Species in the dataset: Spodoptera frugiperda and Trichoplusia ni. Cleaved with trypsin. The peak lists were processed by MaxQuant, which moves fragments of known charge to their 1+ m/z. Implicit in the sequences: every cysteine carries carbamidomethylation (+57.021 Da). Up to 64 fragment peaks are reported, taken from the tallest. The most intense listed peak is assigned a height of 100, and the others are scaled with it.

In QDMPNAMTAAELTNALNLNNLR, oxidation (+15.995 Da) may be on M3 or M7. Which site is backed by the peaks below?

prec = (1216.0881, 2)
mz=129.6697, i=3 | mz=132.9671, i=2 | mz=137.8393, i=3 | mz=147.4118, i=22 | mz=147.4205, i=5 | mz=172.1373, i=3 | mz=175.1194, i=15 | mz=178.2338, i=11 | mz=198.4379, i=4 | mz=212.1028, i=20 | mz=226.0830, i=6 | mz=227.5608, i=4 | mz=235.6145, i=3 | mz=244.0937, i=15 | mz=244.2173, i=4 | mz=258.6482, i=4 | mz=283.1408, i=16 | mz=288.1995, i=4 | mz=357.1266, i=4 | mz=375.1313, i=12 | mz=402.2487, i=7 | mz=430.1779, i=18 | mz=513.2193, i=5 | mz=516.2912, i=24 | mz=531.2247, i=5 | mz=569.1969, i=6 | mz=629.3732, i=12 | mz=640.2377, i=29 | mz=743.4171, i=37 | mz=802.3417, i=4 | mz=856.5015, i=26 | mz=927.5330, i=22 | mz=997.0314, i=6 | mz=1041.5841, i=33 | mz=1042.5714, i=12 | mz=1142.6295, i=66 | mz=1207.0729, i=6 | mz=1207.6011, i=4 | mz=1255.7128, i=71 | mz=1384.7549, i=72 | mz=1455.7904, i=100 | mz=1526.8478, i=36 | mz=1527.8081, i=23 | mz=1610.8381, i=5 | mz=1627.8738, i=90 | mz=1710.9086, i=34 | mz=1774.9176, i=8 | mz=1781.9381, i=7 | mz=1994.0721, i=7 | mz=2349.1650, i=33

Answer: M7 (QDMPNAM(ox)TAAELTNALNLNNLR). Ion(s) b3 at 375.1313 and y16 at 1774.9176: match for M7, no match for M3.

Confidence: 0.99
Peak identities:
175.1194	y1
288.1995	y2
402.2487	y3
516.2912	y4
629.3732	y5
743.4171	y6
856.5015	y7
927.5330	y8
1041.5841	y9
1142.6295	y10
1255.7128	y11
1384.7549	y12
1455.7904	y13
1526.8478	y14
1627.8738	y15
1774.9176	y16
244.0937	b2
375.1313	b3
1610.8381	y15-NH3
1710.9086	y16-CH4SO
226.0830	b2-H2O
357.1266	b3-H2O
569.1969	b5-NH3
640.2377	b6-NH3
1207.0729	precursor-H2O²⁺
212.1028	int PN
283.1408	int PNA
430.1779	int PNAM(ox)
531.2247	int PNAM(ox)T